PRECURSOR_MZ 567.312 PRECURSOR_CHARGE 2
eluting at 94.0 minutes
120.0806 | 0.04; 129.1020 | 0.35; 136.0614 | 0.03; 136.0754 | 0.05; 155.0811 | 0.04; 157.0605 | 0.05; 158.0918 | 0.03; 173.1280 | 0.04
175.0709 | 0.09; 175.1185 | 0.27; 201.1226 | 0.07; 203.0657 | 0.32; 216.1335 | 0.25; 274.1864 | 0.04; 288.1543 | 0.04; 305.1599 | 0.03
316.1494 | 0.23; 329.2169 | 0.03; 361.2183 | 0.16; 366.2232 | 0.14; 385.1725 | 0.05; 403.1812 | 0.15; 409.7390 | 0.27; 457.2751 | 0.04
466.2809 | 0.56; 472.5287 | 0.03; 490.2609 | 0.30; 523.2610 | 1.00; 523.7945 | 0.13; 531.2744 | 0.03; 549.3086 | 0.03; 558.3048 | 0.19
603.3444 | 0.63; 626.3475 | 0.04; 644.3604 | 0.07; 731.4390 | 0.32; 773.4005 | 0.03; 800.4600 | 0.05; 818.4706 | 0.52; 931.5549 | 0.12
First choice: SDLSKLESVR
Confidence: 0.99
Mods: none
Molecular formula: C47H84N14O18
Calculated monoisotopic mass: 1132.6088 Da
Matched intensity: 76%
Order not shown by the fragments: none
Annotated peaks:
158.0918	y1-NH3
173.1280	int(LS-CO)
175.0709	a2
175.1185	y1
201.1226	int(LS)
203.0657	b2
216.1335	int(SK)
274.1864	y2
288.1543	a3
316.1494	b3
329.2169	int(LSK)
361.2183	y3
366.2232	y6++
385.1725	b4-H2O
403.1812	b4
409.7390	y7++
457.2751	y8-H2O++
466.2809	y8++
490.2609	y4
523.7945	y9++
531.2744	b5
558.3048	parent-H2O++
603.3444	y5
626.3475	b6-H2O
644.3604	b6
731.4390	y6
773.4005	b7
800.4600	y7-H2O
818.4706	y7
931.5549	y8

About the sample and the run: The sample is from Homo sapiens. Sample details: strain: K562; material: nuclei; treatment: UV crosslinking; dose: 0.4 J/cm2 UVC; extract: serial poly(A) RNA interactome capture; method: nanoLC-MS/MS Q Exactive Plus, data-dependent; fraction: strong anion exchange pH 11. Proteins were digested with trypsin. Ion dissociation was performed by HCD.